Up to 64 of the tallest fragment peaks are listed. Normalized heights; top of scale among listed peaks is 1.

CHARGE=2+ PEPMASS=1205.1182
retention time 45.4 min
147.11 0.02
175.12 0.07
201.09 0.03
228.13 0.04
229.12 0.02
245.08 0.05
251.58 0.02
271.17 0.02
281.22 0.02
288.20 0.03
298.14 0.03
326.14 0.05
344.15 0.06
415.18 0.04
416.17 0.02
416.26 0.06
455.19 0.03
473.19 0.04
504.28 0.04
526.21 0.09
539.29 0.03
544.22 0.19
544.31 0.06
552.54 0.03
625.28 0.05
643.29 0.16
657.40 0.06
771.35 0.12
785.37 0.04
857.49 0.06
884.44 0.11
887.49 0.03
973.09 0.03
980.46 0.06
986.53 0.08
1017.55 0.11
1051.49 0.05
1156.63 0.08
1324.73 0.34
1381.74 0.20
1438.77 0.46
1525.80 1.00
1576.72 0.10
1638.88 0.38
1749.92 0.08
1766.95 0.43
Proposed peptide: EDVEAVQISGGPAGLEAELQQLR
How sure: 0.99
Alternatives: n/a
Matched intensity: 87%; Bonds covered: 18 of 22; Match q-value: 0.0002; Protein match: Vacuolar-sorting protein BRO1 (BRO1, F4HXZ1)
Ions assigned: 175.12 y(1), 201.09 EA internal, 228.13 VQ internal, 229.12 VE internal, 245.08 b(2), 271.17 y(2)-NH3, 288.20 y(2), 326.14 b(3)-H2O, 344.15 b(3), 415.18 DVEA internal, 416.26 y(3), 473.19 b(4), 526.21 b(5)-H2O, 544.22 b(5), 544.31 y(4), 625.28 b(6)-H2O, 643.29 b(6), 657.40 y(5), 771.35 b(7), 857.49 y(7), 884.44 b(8), 986.53 y(8), 1156.63 y(10), 1324.73 y(12), 1381.74 y(13), 1438.77 y(14), 1525.80 y(15), 1638.88 y(16), 1749.92 y(17)-NH3, 1766.95 y(17)

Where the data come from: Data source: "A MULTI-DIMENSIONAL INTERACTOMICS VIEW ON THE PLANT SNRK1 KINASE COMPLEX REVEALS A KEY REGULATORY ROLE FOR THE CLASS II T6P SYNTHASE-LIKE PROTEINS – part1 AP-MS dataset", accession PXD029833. The sample analysed here came from Arabidopsis thaliana. The digesting enzyme was trypsin.